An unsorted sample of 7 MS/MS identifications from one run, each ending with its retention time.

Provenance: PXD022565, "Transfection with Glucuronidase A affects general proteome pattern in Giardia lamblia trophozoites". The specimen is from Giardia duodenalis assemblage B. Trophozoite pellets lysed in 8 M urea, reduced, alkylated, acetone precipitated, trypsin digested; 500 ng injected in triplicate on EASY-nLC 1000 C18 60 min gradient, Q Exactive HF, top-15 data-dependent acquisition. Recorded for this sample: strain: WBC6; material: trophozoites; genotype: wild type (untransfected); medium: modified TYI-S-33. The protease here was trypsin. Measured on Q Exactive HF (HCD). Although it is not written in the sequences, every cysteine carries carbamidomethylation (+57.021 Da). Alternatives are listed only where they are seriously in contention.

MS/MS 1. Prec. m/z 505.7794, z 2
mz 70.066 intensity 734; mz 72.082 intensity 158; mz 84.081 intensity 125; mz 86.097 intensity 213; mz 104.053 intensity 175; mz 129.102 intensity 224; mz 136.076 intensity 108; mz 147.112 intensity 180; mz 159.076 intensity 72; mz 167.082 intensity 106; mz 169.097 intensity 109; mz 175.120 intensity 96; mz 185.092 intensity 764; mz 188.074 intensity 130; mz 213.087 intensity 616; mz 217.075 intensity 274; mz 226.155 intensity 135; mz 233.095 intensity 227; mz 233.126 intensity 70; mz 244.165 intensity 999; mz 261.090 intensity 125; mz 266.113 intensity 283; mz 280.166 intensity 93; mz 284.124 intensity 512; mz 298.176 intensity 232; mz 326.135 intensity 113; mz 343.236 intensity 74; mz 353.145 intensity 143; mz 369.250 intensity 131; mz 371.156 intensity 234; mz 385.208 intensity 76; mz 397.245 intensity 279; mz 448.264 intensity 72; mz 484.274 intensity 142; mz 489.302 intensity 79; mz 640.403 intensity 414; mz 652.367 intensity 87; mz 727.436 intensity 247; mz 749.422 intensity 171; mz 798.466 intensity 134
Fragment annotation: 147.112 = y1, 244.165 = y2, 343.236 = y3, 640.403 = y6, 727.436 = y7, 798.466 = y8, 448.264 = y9 2+, 213.087 = b2, 284.124 = b3, 371.156 = b4, 129.102 = y1-H2O, 226.155 = y2-H2O, 266.113 = b3-H2O, 353.145 = b4-H2O, 185.092 = a2, 159.076 = AS internal, 169.097 = PA internal, 280.166 = PSL-H2O internal, 298.176 = PSL internal, 385.208 = SPSL internal, 397.245 = PSLV internal, 70.066 = imm(P), 72.082 = imm(V), 84.081 = imm(K-NH3), 86.097 = imm(L/I)
Putative peptide: DPASPSLVPK
ID confidence: 99%
Recorded at 24.8 min

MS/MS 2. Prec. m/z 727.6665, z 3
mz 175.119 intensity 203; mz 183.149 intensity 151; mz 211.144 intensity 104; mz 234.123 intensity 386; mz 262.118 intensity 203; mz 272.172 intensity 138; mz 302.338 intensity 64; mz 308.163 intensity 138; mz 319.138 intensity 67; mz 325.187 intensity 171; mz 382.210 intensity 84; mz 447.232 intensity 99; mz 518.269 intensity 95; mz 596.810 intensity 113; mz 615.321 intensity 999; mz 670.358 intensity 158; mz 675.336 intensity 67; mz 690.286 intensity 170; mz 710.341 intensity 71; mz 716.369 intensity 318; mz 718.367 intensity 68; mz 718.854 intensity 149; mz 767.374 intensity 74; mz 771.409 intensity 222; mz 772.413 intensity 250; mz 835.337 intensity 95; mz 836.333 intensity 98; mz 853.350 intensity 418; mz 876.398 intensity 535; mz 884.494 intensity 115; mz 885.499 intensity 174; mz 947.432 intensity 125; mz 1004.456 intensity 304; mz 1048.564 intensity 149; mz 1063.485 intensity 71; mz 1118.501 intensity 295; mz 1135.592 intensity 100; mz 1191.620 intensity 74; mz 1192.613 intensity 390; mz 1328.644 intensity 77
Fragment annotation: 175.119 = y1, 447.232 = y4, 518.269 = y5, 615.321 = y6, 308.163 = y6 2+, 716.369 = y7, 876.398 = y8, 947.432 = y9, 1004.456 = y10, 1118.501 = y11, 1328.644 = y13, 690.286 = b6, 853.350 = b7, 1063.485 = b9, 835.337 = b7-H2O, 836.333 = b7-NH3, 183.149 = PL-CO internal, 211.144 = PL internal, 325.187 = PLN internal, 382.210 = PLNG internal
Putative peptide: CKDSAQYPLNGACTPASNAR
ID confidence: 99%
Apparently also in the isolation window: NFGSYITHETKR, charge 2, m/z 726.86; its peaks: 262.118 = b2, 319.138 = b3, 670.358 = y5, 771.409 = y6, 884.494 = y7
Recorded at 22.9 min

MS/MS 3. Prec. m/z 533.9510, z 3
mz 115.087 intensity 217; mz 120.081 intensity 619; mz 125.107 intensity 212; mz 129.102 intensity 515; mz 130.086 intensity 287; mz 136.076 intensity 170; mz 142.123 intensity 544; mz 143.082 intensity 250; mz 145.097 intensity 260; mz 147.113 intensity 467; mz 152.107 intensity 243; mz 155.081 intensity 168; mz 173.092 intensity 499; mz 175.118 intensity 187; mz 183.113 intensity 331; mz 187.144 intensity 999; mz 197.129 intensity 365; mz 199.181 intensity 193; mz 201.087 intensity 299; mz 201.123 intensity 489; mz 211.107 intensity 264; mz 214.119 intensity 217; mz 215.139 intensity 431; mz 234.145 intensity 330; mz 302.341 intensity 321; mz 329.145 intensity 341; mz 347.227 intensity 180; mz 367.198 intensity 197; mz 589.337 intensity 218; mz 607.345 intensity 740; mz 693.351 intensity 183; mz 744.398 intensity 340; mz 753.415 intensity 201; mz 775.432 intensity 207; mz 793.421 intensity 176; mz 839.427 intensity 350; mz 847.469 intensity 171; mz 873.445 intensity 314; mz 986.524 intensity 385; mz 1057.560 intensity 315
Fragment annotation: 147.113 = y1, 234.145 = y2, 347.227 = y3, 607.345 = y5, 744.398 = y6, 873.445 = y7, 986.524 = y8, 1057.560 = y9, 693.351 = y12 2+, 215.139 = b2, 129.102 = y1-H2O, 130.086 = y1-NH3, 589.337 = y5-H2O, 197.129 = b2-H2O, 839.427 = b8-NH3, 187.144 = a2, 145.097 = TA-CO internal, 155.081 = TA-H2O internal, 173.092 = TA internal, 183.113 = LS-H2O internal, 201.087 = AE internal, 201.123 = LS internal, 329.145 = AEQ internal, 136.076 = imm(Y)
Putative peptide: LTAEQALEHPYLSK
ID confidence: 99%
Recorded at 33.4 min

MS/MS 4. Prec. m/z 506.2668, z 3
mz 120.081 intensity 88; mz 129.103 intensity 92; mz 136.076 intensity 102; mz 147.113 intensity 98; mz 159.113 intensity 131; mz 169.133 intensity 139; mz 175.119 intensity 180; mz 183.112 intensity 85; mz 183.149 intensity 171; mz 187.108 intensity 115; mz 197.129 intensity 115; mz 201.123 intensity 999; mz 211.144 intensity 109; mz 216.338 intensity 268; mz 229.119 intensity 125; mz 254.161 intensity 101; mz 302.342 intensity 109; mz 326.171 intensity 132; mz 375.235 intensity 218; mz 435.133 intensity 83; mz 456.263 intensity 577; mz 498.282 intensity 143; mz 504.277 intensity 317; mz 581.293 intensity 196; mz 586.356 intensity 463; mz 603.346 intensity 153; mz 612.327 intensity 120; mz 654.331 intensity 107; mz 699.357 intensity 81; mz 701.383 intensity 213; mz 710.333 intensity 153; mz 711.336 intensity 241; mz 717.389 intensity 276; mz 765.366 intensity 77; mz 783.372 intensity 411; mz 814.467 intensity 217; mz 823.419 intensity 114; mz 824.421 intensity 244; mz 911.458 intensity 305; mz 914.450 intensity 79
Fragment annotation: 175.119 = y1, 375.235 = y3, 504.277 = y4, 603.346 = y5, 717.389 = y6, 254.161 = b2, 498.282 = b4, 612.327 = b5, 699.357 = b6, 914.450 = b8, 783.372 = b7-NH3, 120.081 = imm(F)
Putative peptide: RPPFNSTNVESLR
ID confidence: 99%
Recorded at 27.3 min

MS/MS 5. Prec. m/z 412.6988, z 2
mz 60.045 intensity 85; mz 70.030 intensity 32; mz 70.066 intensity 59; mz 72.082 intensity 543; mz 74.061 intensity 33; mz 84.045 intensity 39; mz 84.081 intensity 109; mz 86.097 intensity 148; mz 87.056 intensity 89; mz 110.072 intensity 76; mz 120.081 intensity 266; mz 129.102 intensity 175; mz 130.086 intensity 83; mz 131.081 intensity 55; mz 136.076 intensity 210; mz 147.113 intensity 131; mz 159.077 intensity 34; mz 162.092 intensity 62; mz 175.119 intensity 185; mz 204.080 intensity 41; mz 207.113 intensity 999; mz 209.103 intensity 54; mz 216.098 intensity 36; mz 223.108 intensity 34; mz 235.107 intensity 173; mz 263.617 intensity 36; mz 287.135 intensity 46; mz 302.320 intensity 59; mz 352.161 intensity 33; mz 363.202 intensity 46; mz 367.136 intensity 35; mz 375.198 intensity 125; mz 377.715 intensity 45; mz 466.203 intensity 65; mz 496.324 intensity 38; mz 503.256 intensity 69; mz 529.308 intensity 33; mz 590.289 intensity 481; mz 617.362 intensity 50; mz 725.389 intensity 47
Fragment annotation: 175.119 = y1, 375.198 = y3, 503.256 = y4, 590.289 = y5, 235.107 = b2, 287.135 = y2-NH3, 60.045 = a1, 207.113 = a2, 216.098 = SQ internal, 84.045 = imm(E-H2O), 120.081 = imm(F)
Putative peptide: SFSQAER
ID confidence: 99%
Recorded at 12.9 min

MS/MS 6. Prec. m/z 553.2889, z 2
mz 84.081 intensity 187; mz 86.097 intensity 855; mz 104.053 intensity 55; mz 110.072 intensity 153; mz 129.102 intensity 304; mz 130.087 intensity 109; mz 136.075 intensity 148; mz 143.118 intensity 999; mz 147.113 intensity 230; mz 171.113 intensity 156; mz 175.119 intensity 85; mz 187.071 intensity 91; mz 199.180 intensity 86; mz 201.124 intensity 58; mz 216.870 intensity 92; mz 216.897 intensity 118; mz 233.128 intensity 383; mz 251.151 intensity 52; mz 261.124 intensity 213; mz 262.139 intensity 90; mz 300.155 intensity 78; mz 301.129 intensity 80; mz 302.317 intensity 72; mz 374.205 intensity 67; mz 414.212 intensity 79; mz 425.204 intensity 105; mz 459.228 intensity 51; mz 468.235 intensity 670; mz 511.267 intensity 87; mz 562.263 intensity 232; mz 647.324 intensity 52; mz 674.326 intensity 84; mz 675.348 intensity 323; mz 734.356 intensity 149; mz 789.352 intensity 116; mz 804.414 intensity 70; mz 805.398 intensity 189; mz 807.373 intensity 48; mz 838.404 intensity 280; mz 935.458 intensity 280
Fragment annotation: 147.113 = y1, 262.139 = y2, 425.204 = y3, 562.263 = y4, 675.348 = y5, 838.404 = y6, 935.458 = y7, 468.235 = y7 2+, 171.113 = b2, 129.102 = y1-H2O, 130.087 = y1-NH3, 459.228 = y7-H2O 2+, 143.118 = a2, 233.128 = PY-CO internal, 251.151 = LH internal, 261.124 = PY internal, 301.129 = HY internal, 374.205 = IPY internal, 414.212 = YLH internal, 511.267 = PYLH internal, 674.326 = PYLHY internal, 789.352 = PYLHYD internal, 84.081 = imm(K-NH3), 86.097 = imm(L/I), 110.072 = imm(H), 136.075 = imm(Y)
Putative peptide: GIPYLHYDK
ID confidence: 99%
Apparently also in the isolation window: DAIASWASQR, charge 2, m/z 552.78; its peaks: 175.119 = y1, 187.071 = b2, 300.155 = b3, 647.324 = y5, 734.356 = y6, 805.398 = y7
Recorded at 29.9 min

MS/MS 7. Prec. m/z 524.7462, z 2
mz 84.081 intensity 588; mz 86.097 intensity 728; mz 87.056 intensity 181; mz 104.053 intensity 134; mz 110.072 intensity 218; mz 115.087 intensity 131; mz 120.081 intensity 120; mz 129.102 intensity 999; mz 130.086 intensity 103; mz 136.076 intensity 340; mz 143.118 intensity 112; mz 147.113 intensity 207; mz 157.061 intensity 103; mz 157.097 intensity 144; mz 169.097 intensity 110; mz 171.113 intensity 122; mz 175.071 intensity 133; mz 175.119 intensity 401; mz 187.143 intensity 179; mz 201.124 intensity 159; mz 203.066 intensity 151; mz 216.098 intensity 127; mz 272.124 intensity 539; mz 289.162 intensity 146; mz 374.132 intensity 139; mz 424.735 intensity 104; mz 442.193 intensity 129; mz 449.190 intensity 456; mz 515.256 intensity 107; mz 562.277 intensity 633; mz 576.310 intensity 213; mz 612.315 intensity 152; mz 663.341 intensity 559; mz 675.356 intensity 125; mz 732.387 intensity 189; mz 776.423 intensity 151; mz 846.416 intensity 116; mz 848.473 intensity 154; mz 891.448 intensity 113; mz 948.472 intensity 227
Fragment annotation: 175.119 = y1, 289.162 = y3, 449.190 = y4, 562.277 = y5, 675.356 = y6, 732.387 = y7, 846.416 = y8, 203.066 = b2, 374.132 = b4, 175.071 = a2, 86.097 = imm(L/I), 87.056 = imm(N)
Putative peptide: SDNGLICGGR
ID confidence: 99%
Recorded at 18.3 min